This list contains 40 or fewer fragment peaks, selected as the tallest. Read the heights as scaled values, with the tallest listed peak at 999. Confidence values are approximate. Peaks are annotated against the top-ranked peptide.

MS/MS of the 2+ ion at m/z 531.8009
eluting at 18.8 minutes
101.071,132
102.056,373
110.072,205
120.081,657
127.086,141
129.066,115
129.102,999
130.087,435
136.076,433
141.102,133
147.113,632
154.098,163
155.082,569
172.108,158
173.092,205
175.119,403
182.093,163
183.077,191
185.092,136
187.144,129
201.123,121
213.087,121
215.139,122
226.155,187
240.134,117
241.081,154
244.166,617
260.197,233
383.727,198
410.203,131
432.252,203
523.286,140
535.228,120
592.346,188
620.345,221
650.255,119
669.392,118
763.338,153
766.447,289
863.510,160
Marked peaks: 147.113 [y1], 244.166 [y2], 669.392 [y7], 766.447 [y8], 383.727 [y8(2+)], 432.252 [y9(2+)], 129.102 [y1-H2O], 130.087 [y1-NH3], 226.155 [y2-H2O], 182.093 [b2-H2O], 183.077 [b2-NH3], 101.071 [a1], 172.108 [a2], 523.286 [p-NH3(2+)], 410.203 [int. PPGAS]
Leading candidate: QAPPGASPLPK
Confidence in the match: 0.99
Other contenders: n/a
Modified residues: none
Formula: C48H79N13O14
Monoisotopic mass: 1061.5869 Da
Error: +0.3 ppm
Stretches of unproven order: Q1-A2, G5-L9

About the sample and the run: Source species: Phaeodactylum tricornutum. The sample: strain: Pt1 CCMP2561; material: cells; time: 7 days. The proteins underwent trypsin digestion. The peptide ions were fragmented by HCD; the mass spectrometer was Q Exactive HF.